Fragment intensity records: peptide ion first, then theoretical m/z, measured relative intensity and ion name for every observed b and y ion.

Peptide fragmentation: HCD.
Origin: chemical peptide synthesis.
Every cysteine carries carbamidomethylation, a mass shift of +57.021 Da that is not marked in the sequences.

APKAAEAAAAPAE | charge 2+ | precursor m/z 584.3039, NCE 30
{148.060, 5} [y1] {169.097, 27} [b2] {219.098, 7} [y2] {297.192, 1} [b3] {316.150, 100} [y3]
{355.695, 4} [b8(2+)] {368.229, 3} [b4] {387.187, 10} [y4] {391.214, 8} [b9(2+)] {426.732, 4} [b10(2+)]
{439.266, 4} [b5] {475.259, 4} [b11(2+)] {568.309, 5} [b6] {639.346, 8} [b7] {710.383, 12} [b8]
{781.420, 24} [b9] {852.457, 62} [b10] {1020.547, 2} [b12]

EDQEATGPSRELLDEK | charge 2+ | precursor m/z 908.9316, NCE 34
{147.113, 49} [y1] {245.077, 16} [b2] {276.155, 86} [y2] {373.135, 39} [b3] {391.182, 53} [y3]
{502.178, 24} [b4] {504.266, 27} [y4] {572.304, 6} [y10(2+)] {573.215, 6} [b5] {617.350, 15} [y5]
{622.828, 9} [y11(2+)] {658.346, 18} [y12(2+)] {674.263, 5} [b6] {722.868, 13} [y13(2+)] {746.393, 6} [y6]
{786.897, 23} [y14(2+)] {844.410, 19} [y15(2+)] {989.526, 6} [y8] {1071.470, 6} [b10] {1086.579, 42} [y9]
{1143.600, 96} [y10] {1200.513, 24} [b11] {1244.648, 95} [y11] {1313.597, 20} [b12] {1315.685, 77} [y12]
{1426.681, 34} [b13] {1444.728, 30} [y13] {1541.708, 100} [b14] {1670.750, 18} [b15]

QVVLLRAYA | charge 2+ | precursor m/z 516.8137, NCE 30
{228.134, 20} [b2] {253.118, 6} [y2] {327.203, 5} [b3] {353.716, 5} [y6(2+)] {472.290, 3} [b8(2+)]
{480.257, 25} [y4] {593.341, 52} [y5] {706.425, 65} [y6] {780.509, 2} [b7] {805.493, 100} [y7]
{904.561, 6} [y8]

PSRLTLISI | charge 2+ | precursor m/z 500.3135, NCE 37
{132.102, 36} [y1] {219.134, 61} [y2] {278.166, 10} [b5(2+)] {334.708, 7} [b6(2+)] {341.193, 8} [b3]
{434.766, 2} [b8(2+)] {454.277, 4} [b4] {555.325, 28} [b5] {668.409, 100} [b6] {781.493, 28} [b7]
{868.525, 7} [b8] {902.567, 2} [y8]

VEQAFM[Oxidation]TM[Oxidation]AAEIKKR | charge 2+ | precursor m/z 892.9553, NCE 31
{175.119, 76} [y1] {229.118, 45} [b2] {303.214, 38} [y2] {357.177, 100} [b3] {428.214, 69} [b4]
{431.309, 52} [y3] {532.300, 7} [y9(2+)] {544.393, 48} [y4] {575.282, 21} [b5] {605.818, 7} [y10(2+)]
{673.436, 31} [y5] {679.352, 21} [y11(2+)] {714.871, 28} [y12(2+)] {722.318, 10} [b6] {744.473, 38} [y6]
{778.900, 31} [y13(2+)] {815.510, 55} [y7] {843.421, 21} [y14(2+)] {962.545, 34} [y8] {1063.593, 55} [y9]
{1210.628, 38} [y10] {1357.697, 28} [y11] {1428.734, 10} [y12]

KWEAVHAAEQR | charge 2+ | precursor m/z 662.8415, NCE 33
{175.119, 20} [y1] {303.178, 39} [y2] {315.182, 9} [b2] {356.180, 14} [y6(2+)] {405.714, 5} [y7(2+)]
{432.220, 5} [y3] {441.233, 9} [y8(2+)] {444.224, 9} [b3] {503.257, 20} [y4] {505.754, 14} [y9(2+)]
{515.261, 9} [b4] {574.294, 45} [y5] {598.794, 36} [y10(2+)] {614.330, 11} [b5] {711.353, 100} [y6]
{751.389, 9} [b6] {810.422, 39} [y7] {822.426, 5} [b7] {881.459, 55} [y8] {893.463, 2} [b8]
{1010.501, 80} [y9] {1022.505, 7} [b9] {1196.581, 34} [y10]

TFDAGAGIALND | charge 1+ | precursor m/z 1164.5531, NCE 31
{248.088, 43} [y2] {249.123, 14} [b2] {361.172, 16} [y3] {364.150, 51} [b3] {432.209, 24} [y4]
{435.187, 16} [b4] {492.209, 21} [b5] {563.246, 30} [b6] {620.267, 100} [b7] {733.352, 50} [b8]
{804.389, 37} [b9]

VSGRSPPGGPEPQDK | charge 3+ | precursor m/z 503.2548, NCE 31
{147.113, 5} [y1] {187.108, 6} [b2] {244.129, 4} [b3] {262.140, 8} [y2] {292.661, 8} [b6(2+)]
{341.188, 1} [b7(2+)] {357.177, 17} [y6(2+)] {385.688, 5} [y7(2+)] {390.198, 2} [y3] {398.209, 5} [b9(2+)]
{400.230, 3} [b4] {446.735, 3} [b10(2+)] {462.725, 2} [y9(2+)] {487.251, 64} [y4] {511.251, 5} [y10(2+)]
{584.315, 1} [b6] {616.294, 6} [y5] {661.328, 32} [y13(2+)] {704.844, 100} [y14(2+)] {713.346, 14} [y6]
{738.389, 12} [b8] {770.368, 6} [y7] {795.411, 27} [b9] {827.389, 20} [y8] {924.442, 13} [y9]
{1021.506, 4} [b11] {1108.527, 1} [y11]

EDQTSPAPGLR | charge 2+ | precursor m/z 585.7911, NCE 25
{175.119, 2} [y1] {245.077, 2} [b2] {305.687, 4} [y6(2+)] {345.224, 1} [y3] {349.203, 1} [y7(2+)]
{373.135, 8} [b3] {442.277, 25} [y4] {463.756, 5} [y9(2+)] {474.183, 7} [b4] {513.314, 3} [y5]
{561.215, 7} [b5] {610.367, 100} [y6] {697.399, 35} [y7] {729.305, 2} [b7] {798.447, 23} [y8]
{926.505, 2} [y9]